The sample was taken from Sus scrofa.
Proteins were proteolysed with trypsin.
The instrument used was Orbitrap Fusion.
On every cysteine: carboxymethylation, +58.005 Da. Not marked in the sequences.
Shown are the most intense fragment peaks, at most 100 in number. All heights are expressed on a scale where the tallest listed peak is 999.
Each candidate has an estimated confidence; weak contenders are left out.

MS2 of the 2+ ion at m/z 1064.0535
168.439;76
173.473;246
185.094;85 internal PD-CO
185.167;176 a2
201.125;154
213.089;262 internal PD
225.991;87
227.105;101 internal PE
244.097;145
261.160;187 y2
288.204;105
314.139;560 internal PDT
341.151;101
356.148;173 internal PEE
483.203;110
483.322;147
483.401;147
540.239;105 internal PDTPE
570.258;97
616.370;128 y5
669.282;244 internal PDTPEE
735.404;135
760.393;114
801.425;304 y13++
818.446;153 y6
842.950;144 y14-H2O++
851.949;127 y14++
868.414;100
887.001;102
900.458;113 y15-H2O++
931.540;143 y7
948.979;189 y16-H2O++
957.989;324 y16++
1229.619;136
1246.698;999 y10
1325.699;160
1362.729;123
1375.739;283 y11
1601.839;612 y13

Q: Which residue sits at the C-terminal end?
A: Lysine, symbol K.

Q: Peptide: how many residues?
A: Number of residues: 18.

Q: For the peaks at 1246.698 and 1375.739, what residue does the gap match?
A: They sit 129.041 apart, and that matches glutamate (E) (residue mass 129.043).

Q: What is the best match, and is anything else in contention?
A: VLPDTPEEPFALW[Oxidation]EILNK
Certainty: 0.90

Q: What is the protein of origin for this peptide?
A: Collagen alpha-1(XIV) chain (A0A480LFD9), residues 1313 to 1330; the same sequence is also encoded elsewhere (other genes: 28).

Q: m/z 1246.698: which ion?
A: m/z 1246.698 corresponds to y10, i.e. the last 10 residues (PFALWEILNK), charge 1+.

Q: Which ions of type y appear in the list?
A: y2, y5, y6, y7, y10, y11, y13, y14 and y16.

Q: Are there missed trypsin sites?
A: Missed sites: 0.